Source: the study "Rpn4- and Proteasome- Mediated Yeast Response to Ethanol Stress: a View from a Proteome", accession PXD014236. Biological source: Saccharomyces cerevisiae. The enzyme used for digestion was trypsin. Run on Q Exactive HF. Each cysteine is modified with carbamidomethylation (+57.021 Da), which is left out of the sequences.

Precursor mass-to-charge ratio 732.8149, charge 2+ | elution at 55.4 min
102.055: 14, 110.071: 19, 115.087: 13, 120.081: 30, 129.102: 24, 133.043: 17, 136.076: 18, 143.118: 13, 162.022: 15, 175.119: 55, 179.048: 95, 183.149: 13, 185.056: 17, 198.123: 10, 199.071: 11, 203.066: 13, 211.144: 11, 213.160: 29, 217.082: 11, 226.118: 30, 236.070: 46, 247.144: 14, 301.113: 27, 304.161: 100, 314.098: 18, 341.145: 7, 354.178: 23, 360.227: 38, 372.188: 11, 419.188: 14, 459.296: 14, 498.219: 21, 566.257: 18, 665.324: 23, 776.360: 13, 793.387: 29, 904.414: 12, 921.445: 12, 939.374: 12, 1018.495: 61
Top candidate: DSEDPQQVFDER
Posterior probability: 0.99
Modified residues: none | Monoisotopic mass: 1463.6165 Da | Precursor mass error: -0.8 ppm | Matched intensity: 55% | Bonds covered: 9 of 11 | Protein's organism: Saccharomyces cerevisiae | Precursor neutral mass: 1463.615 Da | Cleavage: one end was not made by the enzyme | Order not fixed by the main ion series: D1-S2, E3-D4
Annotation: 175.119 y1, 304.161 y2, 419.188 y3, 566.257 y4, 665.324 y5, 793.387 y6, 921.445 y7, 1018.495 y8, 203.066 b2, 776.360 y6-17, 904.414 y7-17, 185.056 b2-18, 314.098 b3-18, 198.123 internal-PQ-28, 199.071 internal-SE-18, 217.082 internal-SE, 226.118 internal-PQ, 247.144 internal-VF, 341.145 internal-DPQ, 354.178 internal-PQQ, 102.055 immonium E, 120.081 immonium F